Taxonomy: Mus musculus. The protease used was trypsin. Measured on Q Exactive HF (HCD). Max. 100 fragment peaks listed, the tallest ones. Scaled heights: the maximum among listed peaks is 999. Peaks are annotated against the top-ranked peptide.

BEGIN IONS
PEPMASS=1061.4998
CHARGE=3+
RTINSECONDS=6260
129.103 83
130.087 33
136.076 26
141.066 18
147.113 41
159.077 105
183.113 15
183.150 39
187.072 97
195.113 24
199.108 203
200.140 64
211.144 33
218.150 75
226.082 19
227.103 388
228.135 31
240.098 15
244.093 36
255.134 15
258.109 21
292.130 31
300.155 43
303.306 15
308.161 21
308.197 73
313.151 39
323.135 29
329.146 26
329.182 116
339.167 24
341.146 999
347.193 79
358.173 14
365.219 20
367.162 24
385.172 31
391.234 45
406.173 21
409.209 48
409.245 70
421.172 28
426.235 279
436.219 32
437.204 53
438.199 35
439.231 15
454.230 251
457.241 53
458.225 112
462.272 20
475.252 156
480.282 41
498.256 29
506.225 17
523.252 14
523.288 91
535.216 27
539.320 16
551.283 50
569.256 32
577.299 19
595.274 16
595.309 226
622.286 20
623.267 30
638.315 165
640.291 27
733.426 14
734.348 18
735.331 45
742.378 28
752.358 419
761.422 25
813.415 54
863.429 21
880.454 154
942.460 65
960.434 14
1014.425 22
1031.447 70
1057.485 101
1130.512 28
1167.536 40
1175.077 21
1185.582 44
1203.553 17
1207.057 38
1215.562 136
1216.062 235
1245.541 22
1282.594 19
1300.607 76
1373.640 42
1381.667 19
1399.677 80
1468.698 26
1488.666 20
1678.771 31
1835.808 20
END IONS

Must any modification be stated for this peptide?
Yes, it bears trioxidation on C21.

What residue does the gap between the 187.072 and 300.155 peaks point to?
A difference of 113.083 is observed; it matches leucine or isoleucine (L/I), residue mass 113.084.

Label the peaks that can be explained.
y1 at 147.113, y2 at 218.150, y3 at 347.193, y4 at 475.252, y5 at 638.315, y6 at 752.358, y7 at 880.454, y8 at 1031.447, y9 at 1130.512, y10 at 1245.541, y11 at 1373.640, y12 at 1488.666, y15 at 1835.808, y21(2+) at 1215.562, b2 at 187.072, b3 at 300.155, b6 at 640.291, b22(2+) at 1216.062, y1-H2O at 129.103, y1-NH3 at 130.087, y2-H2O at 200.140, y3-H2O at 329.182, y4-H2O at 457.241, y4-NH3 at 458.225, y6-H2O at 734.348, y6-NH3 at 735.331, y7-NH3 at 863.429, y8-NH3 at 1014.425, b6-H2O at 622.286, b22-H2O(2+) at 1207.057, a2 at 159.077, int LPP at 308.197, int PEN-H2O at 323.135, int QEA at 329.146, int PEN at 341.146, int NYQ at 406.173, int PPLT at 409.245, int YQE at 421.172, int IPEN at 454.230, int PPLTA at 480.282, int PLTAD at 498.256, int NYQE at 535.216, int PENLP at 551.283, int PPLTAD at 595.309, immonium Y at 136.076

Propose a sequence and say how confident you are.
DAIPENLPPLTADFAEDKDVC(+47.98)KNYQEAK (0.90)

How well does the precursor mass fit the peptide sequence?
The calculated value is m/z 1061.4993, and the resulting error is +0.4 ppm.